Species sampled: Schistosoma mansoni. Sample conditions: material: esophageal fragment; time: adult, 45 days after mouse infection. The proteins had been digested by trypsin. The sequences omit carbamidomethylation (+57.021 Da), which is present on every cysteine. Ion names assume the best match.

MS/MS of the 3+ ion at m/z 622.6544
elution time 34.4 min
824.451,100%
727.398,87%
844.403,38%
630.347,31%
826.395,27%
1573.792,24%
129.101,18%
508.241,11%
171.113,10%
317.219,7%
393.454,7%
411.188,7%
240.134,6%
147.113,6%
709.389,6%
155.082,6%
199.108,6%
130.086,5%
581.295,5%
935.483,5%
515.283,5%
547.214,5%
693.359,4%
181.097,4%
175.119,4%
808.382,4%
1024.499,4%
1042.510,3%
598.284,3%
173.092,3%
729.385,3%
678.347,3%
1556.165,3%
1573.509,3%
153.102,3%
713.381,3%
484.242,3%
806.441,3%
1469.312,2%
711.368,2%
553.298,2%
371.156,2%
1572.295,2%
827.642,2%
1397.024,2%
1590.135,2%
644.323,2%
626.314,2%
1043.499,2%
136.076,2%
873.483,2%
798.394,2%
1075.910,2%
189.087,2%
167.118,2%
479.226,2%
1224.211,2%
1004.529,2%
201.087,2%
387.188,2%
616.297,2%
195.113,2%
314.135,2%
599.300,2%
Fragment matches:
m/z 147.113: y1+ +K
m/z 317.219: y3+ +GI
m/z 630.347: y6+ +PTD
m/z 727.398: y7+ +P
m/z 824.451: y8+ +P
m/z 201.087: b2+ +EA
m/z 616.297: b6+
m/z 729.385: b7+ +L
m/z 844.403: b8+ +D
m/z 1042.510: b10+ +PT
m/z 129.101: y1-H2O+
m/z 130.086: y1-NH3+
m/z 515.283: y5-H2O+
m/z 709.389: y7-H2O+
m/z 806.441: y8-H2O+
m/z 1004.529: y10-H2O+
m/z 598.284: b6-H2O+
m/z 711.368: b7-H2O+
m/z 826.395: b8-H2O+
m/z 1024.499: b10-H2O+
m/z 173.092: a2+
m/z 167.118: int. PP-CO
m/z 171.113: int. GI
m/z 181.097: int. PT-H2O
m/z 195.113: int. PP
m/z 199.108: int. PT
m/z 314.135: int. DPT
m/z 371.156: int. PTDG
m/z 387.188: int. GTLD
m/z 411.188: int. DPTP
m/z 484.242: int. PTDGI
m/z 508.241: int. PPPTD
m/z 581.295: int. PPTDGI
Top candidate: EAEKGTLDPTPPPTDGIK (99%)
Theoretical neutral mass: 1864.9418 Da
Cleavages seen: 9 of 17
Source protein: 26S proteasome regulatory subunit 8 (A0A3Q0KKA3)
Protein positions: 28-45
Organism: Schistosoma mansoni
Precursor neutral mass: 1864.941 Da